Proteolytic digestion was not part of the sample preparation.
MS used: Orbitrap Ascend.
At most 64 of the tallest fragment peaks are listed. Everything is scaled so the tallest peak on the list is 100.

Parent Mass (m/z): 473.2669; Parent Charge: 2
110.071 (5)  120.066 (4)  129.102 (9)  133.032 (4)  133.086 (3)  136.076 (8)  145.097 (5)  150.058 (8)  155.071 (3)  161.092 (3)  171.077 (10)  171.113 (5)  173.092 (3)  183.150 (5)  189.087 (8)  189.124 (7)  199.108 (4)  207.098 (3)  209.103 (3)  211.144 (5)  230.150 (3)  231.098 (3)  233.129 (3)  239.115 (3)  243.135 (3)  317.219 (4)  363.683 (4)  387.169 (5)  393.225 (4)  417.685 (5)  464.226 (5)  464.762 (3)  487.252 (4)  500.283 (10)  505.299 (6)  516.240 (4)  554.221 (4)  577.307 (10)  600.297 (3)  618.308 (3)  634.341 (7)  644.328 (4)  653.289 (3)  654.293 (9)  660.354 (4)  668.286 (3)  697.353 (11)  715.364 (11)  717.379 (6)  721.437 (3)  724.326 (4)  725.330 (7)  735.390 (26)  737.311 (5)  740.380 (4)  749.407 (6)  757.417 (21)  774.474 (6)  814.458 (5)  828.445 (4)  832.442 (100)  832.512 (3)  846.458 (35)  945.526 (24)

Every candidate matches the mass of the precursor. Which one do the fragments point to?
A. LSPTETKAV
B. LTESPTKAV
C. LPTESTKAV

C, sequence LPTESTKAV. Matching the b and y ions to the spectrum gives 5 for A, 5 for B and 9 for C.

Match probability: 99%
Peaks accounted for:
171.113 y2-H2O
183.150 a2
189.124 y2
211.144 b2
317.219 y3
505.299 y5
634.341 y6
644.328 internal-PTESTK
717.379 y7-H2O
735.390 y7
740.380 b7-NH3
757.417 b7
828.445 b8
832.442 y8
945.526 precursor